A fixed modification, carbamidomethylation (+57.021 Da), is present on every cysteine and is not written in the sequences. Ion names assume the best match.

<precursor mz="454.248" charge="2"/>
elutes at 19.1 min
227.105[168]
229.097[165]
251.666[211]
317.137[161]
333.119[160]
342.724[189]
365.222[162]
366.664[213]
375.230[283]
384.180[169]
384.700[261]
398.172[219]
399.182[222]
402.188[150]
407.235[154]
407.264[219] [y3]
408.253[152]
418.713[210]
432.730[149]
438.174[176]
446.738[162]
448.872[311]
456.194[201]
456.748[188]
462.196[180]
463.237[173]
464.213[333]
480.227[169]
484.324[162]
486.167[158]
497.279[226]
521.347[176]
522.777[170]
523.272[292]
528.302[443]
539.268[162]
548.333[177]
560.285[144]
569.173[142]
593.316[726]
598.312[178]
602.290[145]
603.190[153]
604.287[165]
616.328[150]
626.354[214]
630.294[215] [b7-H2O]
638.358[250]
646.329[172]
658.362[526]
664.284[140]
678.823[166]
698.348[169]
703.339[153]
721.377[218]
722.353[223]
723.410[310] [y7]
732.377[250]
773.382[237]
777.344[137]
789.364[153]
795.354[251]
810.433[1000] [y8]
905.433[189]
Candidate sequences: {"PSSSAAFLK": "toss-up, 45%"}

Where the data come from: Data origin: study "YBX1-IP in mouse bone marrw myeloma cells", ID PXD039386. Sampled organism(s): Mus musculus. Recorded for this sample: material: bone marrow myeloma cells; treatment: immunoprecipitation with anti-YBX1 antibody; extract: YBX1 immunoprecipitate, in-gel trypsin digest. The digest was prepared with trypsin. Mass spectrometer: Q Exactive HF. Fragmentation method: CID.